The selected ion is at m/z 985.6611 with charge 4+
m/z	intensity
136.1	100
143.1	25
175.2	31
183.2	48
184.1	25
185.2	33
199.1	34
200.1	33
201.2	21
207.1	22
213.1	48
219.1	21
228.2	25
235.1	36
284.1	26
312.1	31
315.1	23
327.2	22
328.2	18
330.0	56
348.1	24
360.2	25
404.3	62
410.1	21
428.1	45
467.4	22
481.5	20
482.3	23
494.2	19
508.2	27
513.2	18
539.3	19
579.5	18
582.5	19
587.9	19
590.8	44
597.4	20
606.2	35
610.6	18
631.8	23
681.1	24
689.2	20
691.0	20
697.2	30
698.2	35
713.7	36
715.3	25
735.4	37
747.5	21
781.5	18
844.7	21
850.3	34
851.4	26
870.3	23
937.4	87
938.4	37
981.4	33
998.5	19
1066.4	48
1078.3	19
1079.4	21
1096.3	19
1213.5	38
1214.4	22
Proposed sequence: none found

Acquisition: The biological source of the sample is Mus musculus. Measurements were performed with Orbitrap Fusion Lumos as the instrument. The fragment scans are low resolution (about ±0.5 m/z).